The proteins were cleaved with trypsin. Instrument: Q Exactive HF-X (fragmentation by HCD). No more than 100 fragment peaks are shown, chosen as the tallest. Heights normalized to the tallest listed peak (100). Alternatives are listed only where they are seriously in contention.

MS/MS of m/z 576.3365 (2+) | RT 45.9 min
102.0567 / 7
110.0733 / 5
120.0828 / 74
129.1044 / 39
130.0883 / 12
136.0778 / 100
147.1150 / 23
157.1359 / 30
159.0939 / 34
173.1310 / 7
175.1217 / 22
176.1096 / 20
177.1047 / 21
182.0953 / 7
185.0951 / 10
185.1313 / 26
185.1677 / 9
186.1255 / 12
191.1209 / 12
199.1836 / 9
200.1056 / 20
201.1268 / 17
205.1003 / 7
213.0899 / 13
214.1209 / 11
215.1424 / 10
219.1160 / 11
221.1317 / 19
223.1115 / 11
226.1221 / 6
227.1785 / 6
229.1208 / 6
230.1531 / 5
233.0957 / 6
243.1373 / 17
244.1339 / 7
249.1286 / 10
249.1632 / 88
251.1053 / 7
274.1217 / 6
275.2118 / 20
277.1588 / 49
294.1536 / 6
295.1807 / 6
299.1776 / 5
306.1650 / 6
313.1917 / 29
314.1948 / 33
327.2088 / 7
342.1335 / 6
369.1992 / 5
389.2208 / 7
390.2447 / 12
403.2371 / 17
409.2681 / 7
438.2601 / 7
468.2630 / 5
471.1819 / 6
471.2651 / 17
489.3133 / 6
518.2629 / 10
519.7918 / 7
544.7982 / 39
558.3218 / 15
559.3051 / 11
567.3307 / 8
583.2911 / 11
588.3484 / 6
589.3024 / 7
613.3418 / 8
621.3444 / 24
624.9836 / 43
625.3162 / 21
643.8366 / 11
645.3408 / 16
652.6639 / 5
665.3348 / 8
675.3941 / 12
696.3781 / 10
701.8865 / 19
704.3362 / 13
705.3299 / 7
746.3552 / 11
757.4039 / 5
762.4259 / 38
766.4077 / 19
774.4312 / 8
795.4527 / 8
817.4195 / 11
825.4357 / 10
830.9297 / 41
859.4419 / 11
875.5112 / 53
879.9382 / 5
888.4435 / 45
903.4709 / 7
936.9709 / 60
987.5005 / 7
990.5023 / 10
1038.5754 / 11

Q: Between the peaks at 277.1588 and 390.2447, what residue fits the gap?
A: The peaks are 113.0859 apart, matching leucine or isoleucine (L/I) with residue mass 113.0841.

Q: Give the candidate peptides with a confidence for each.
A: LYLSWVDKK
Posterior probability: 99%

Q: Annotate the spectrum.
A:
  129.10 y1-H2O
  130.09 y1-NH3
  136.08 Imm-Y
  147.12 y1
  159.09 Imm-W
  249.16 a2
  275.21 y2
  277.16 b2
  390.24 b3
  438.26 y7 2+
  489.31 y4
  519.79 y8 2+
  567.33 precursor-H2O 2+
  675.39 y5
  762.43 b6
  859.44 b7-H2O
  875.51 y7
  1038.58 y8
Another precursor seems to contribute: DIKPQNVLIDAEGNAK [z=3] - b2 229.12, y4 389.22, y5 518.26, y6 589.30, b6 696.38, y7 704.34, b7 795.45, y8 817.42